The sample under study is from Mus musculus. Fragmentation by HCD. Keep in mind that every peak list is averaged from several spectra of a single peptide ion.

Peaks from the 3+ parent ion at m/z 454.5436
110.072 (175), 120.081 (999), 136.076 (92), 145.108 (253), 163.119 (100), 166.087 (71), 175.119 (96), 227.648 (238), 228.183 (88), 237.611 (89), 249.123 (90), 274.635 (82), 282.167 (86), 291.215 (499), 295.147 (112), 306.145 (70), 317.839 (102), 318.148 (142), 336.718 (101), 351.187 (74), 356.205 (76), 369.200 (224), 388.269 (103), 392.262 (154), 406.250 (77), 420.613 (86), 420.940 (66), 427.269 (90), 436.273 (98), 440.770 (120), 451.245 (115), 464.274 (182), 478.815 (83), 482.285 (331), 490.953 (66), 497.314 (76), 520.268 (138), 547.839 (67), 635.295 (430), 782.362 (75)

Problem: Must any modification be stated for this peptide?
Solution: Yes, the peptide carries an iTRAQ 4-plex tag on the N-terminus, phosphorylation on S6, carbamidomethylation on C7 and an iTRAQ 4-plex tag on K8.

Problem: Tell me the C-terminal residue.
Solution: It is lysine (K).

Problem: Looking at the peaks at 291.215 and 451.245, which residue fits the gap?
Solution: Observed 160.030, residue mass 160.031, matched to cysteine (C) with carbamidomethylation.

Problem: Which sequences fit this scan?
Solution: (itraq4)-HSLFDS(ph)C(cam)K(itraq4) - high, 99%

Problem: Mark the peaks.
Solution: 291.215 = y1, 451.245 = y2, 282.167 = b1, 369.200 = b2, 482.285 = b3, 520.268 = y3-98, 635.295 = y4-98, 318.148 = y4-98^2, 782.362 = y5-98, 351.187 = b2-18, 464.274 = b3-18, 110.072 = imm(H), 120.081 = imm(F), 145.108 = whole tag

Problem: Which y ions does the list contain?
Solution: y1 and y2.

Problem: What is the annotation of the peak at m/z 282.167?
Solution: For m/z 282.167, the assignment is b1: the first residue (H), charge 1+.

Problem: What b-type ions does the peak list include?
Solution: b1, b2 and b3.

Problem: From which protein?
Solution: Solute carrier family 15 member 4 (Slc15a4, Q91W98), residues 294 to 301.